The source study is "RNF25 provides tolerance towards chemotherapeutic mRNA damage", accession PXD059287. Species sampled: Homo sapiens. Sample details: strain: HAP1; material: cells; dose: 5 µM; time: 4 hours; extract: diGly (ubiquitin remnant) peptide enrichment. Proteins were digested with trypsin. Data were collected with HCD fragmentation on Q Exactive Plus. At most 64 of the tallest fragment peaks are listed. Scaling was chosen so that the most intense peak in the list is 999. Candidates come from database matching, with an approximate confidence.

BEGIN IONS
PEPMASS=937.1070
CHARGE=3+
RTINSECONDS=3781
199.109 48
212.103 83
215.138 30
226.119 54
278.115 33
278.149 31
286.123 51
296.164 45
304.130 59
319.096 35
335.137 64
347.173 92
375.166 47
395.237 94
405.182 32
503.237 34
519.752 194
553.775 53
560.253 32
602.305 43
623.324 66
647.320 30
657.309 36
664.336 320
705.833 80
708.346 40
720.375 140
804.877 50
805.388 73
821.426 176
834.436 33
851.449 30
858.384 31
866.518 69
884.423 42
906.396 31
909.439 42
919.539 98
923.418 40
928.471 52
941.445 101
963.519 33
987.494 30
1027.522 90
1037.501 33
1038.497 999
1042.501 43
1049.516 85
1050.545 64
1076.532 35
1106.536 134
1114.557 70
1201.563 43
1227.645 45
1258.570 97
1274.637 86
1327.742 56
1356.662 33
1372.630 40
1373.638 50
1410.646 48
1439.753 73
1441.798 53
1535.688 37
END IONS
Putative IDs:
#1 TPPPPAM(ox)IPMGPAYNGYPGGYPGDVDR(+6) (very strong)
PTMs: oxidation on M7 and a heavy SILAC label on R27; Mass error: +0.3 ppm; Intensity explained: 64%; Bond coverage: 15 of 26; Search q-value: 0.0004; From protein: Lipolysis-stimulated lipoprotein receptor (LSR, Q86X29); Residues: 336-362; Taxon: Homo sapiens; Measured neutral mass: 2808.299 Da
Fragment annotation:
| m/z | ion |
|---|---|
| 199.109 | b2 |
| 212.103 | internal PGG |
| 226.119 | internal GPA |
| 278.115 | internal YN |
| 278.149 | b3-H2O |
| 286.123 | internal PMG |
| 296.164 | b3 |
| 335.137 | internal YNG |
| 375.166 | internal GYPG |
| 395.237 | y3 |
| 519.752 | y10(2+) |
| 623.324 | internal PPPAM(ox)I |
| 647.320 | y6-NH3 |
| 657.309 | internal PAM(ox)IPM |
| 664.336 | y6 |
| 708.346 | b7 |
| 821.426 | b8 |
| 884.423 | y8 |
| 923.418 | y9-H2O |
| 941.445 | y9 |
| 1038.497 | y10 |
| 1042.501 | y20-H2O(2+) |
| 1049.516 | b10 |
| 1106.536 | b11 |
| 1201.563 | y11 |
| 1258.570 | y12 |
| 1274.637 | b13 |
| 1372.630 | y13 |
| 1373.638 | y13+i |
| 1535.688 | y14 |